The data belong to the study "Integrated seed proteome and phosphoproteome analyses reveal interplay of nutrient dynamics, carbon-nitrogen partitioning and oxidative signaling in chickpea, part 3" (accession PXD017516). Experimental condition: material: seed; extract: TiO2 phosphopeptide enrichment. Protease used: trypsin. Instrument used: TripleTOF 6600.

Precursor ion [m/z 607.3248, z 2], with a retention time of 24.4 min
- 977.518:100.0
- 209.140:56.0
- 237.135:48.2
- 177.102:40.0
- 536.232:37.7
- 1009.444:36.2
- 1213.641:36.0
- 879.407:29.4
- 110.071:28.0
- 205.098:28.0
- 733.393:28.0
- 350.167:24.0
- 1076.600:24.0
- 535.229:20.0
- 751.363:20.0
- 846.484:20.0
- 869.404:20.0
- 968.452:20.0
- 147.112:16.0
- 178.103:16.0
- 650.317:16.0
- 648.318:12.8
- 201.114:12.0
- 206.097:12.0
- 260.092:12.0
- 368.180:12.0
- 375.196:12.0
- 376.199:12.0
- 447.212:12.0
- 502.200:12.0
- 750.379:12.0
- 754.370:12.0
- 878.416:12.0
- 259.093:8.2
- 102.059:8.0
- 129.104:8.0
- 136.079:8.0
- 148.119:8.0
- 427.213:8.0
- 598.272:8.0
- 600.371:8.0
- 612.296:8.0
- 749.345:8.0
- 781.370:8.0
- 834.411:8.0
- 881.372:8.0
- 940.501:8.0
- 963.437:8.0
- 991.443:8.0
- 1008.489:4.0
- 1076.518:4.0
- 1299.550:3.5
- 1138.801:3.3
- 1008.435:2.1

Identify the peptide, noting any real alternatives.
HVMIMAADVVK
Assignment confidence: 99%
Lower-ranked matches: none in contention

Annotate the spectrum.
y9 = 977.518; a2 = 209.140; b2 = 237.135; precursor = 1213.641; imm. H = 110.071; y7 = 733.393; b3-H2O = 350.167; y10 = 1076.600; y8 = 846.484; b8 = 869.404; b9 = 968.452; y1 = 147.112; b3 = 368.180; int MIMA = 447.212; b7 = 754.370; y1-H2O = 129.104; b5 = 612.296

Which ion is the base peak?
The ion y9 accounts for m/z 977.518: the last 9 residues (MIMAADVVK), charge 1+.